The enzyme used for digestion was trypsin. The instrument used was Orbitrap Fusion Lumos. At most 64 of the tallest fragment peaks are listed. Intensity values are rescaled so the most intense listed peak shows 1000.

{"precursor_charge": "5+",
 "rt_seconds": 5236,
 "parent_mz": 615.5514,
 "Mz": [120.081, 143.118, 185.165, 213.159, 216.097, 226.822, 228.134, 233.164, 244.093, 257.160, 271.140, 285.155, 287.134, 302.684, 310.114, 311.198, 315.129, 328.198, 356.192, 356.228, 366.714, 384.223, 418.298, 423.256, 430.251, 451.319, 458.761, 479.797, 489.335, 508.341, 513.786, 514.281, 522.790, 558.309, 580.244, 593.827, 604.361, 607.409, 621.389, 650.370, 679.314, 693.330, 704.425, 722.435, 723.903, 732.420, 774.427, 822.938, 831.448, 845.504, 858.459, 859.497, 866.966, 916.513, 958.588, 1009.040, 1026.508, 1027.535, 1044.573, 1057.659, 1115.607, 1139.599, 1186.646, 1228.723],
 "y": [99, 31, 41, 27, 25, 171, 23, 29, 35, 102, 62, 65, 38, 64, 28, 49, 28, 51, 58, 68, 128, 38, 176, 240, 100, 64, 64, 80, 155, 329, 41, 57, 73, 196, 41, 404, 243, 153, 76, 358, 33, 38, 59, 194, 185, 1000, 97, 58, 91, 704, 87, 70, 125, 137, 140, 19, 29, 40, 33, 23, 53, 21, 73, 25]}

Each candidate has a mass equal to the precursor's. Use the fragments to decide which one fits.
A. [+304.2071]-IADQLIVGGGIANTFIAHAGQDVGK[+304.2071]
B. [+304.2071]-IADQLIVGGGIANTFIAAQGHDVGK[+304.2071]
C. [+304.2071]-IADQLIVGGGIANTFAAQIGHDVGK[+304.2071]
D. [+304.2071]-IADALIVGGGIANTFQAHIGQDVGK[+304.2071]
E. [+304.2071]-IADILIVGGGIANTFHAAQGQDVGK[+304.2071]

B, peptide [+304.2071]-IADQLIVGGGIANTFIAAQGHDVGK[+304.2071]. Matched ions (b and y): 22 for A, 28 for B, 22 for C, 9 for D and 7 for E.

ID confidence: 99%
Fragment annotation: 732.420 -> b4; 845.504 -> b5; 593.827 -> y9++; 650.370 -> y10++; 508.341 -> y2; 604.361 -> b3; 558.309 -> y8++; 722.435 -> y4; 723.903 -> y11++; 418.298 -> b1; 489.335 -> b2; 607.409 -> y3; 958.588 -> b6; 916.513 -> y6; 866.966 -> y14++; 430.251 -> y5++; 120.081 -> imm. F; 774.427 -> y12++; 831.448 -> y13++; 858.459 -> y14-NH3++; 1186.646 -> y9; 522.790 -> y7++; 859.497 -> y5; 285.155 -> internal GGGI; 458.761 -> y6++; 451.319 -> y1; 271.140 -> internal AAQ; 704.425 -> y4-H2O; 822.938 -> y13-NH3++; 356.192 -> internal GIAN; 514.281 -> y7-NH3++; 1115.607 -> y8; 185.165 -> internal IV-CO; 513.786 -> y7-H2O++; 287.134 -> internal ANT; 384.223 -> internal IAAQ; 244.093 -> internal DQ; 1044.573 -> y7; 310.114 -> internal GHD; 315.129 -> internal ADQ; 213.159 -> internal IV; 216.097 -> internal NT; 1228.723 -> b10; 228.134 -> internal GGI; 1057.659 -> b7; 1009.040 -> y18++